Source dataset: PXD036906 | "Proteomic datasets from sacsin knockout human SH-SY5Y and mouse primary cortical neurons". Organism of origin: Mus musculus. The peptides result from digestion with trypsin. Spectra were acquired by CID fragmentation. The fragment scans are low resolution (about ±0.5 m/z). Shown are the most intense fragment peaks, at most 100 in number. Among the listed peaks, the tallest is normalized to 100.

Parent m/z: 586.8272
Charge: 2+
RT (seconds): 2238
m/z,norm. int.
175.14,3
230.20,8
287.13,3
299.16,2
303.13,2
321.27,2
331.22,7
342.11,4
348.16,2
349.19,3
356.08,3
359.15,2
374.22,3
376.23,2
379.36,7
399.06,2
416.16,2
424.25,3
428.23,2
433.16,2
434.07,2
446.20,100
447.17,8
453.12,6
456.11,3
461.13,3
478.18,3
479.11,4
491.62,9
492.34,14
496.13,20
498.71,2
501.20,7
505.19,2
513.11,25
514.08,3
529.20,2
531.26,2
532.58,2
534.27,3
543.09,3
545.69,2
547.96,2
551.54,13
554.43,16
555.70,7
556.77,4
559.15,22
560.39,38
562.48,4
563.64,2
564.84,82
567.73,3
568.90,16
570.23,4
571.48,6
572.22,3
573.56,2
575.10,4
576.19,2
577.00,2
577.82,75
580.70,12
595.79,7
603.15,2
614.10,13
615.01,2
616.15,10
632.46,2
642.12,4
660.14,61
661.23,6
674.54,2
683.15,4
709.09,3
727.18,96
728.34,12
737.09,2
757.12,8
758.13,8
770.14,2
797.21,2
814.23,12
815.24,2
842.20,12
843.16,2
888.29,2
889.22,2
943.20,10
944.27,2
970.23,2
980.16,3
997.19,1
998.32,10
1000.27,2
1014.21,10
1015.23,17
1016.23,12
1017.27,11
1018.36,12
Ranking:
1) [+229.1629]-TDITPGPSR (confidence 99%)
Modified residues: a TMT 6/10/11-plex tag on the N-terminus | Molecular formula: C47[13C]4H86N13[15N]O17 | Calculated mass: 1171.6400 Da | Explained intensity: 50% | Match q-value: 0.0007 | Order taken from the database: P5-G6, P7-S8
Peak assignments: 446.20 (b2), 727.18 (y7), 577.82 (precursor-H2O(2+)), 660.14 (b4), 513.11 (y5), 559.15 (b3), 496.13 (y5-NH3), 614.10 (y6), 842.20 (y8), 814.23 (b6), 728.34 (y7 isotope), 998.32 (b8), 447.17 (b2 isotope), 661.23 (b4 isotope), 642.12 (b4-H2O), 514.08 (y5 isotope), 843.16 (y8 isotope), 615.01 (y6 isotope), 815.24 (b6 isotope)